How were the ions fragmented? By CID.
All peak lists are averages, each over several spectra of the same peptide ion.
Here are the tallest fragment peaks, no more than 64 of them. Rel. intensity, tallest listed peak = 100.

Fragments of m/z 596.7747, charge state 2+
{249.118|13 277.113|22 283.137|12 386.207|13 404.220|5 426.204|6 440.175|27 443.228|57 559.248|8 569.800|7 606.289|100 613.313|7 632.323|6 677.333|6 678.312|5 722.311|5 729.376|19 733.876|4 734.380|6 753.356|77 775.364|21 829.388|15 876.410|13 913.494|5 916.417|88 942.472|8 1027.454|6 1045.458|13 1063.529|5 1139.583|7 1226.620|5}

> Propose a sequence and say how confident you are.
FEYFYGPGGR
Certainty: firm, 99%
Other possibilities: n/a

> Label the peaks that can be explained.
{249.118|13 [a2] 277.113|22 [b2] 283.137|12 [none] 386.207|13 [y4] 404.220|5 [none] 426.204|6 [y5-NH3] 440.175|27 [b3] 443.228|57 [y5] 559.248|8 [none] 569.800|7 [none] 606.289|100 [y6] 613.313|7 [none] 632.323|6 [none] 677.333|6 [none] 678.312|5 [none] 722.311|5 [none] 729.376|19 [none] 733.876|4 [none] 734.380|6 [none] 753.356|77 [y7] 775.364|21 [none] 829.388|15 [none] 876.410|13 [none] 913.494|5 [none] 916.417|88 [y8] 942.472|8 [none] 1027.454|6 [y9-H2O] 1045.458|13 [y9] 1063.529|5 [none] 1139.583|7 [none] 1226.620|5 [none]}

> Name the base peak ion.
The identity of the m/z 606.289 peak is y6: the last 6 residues (YGPGGR), charge 1+.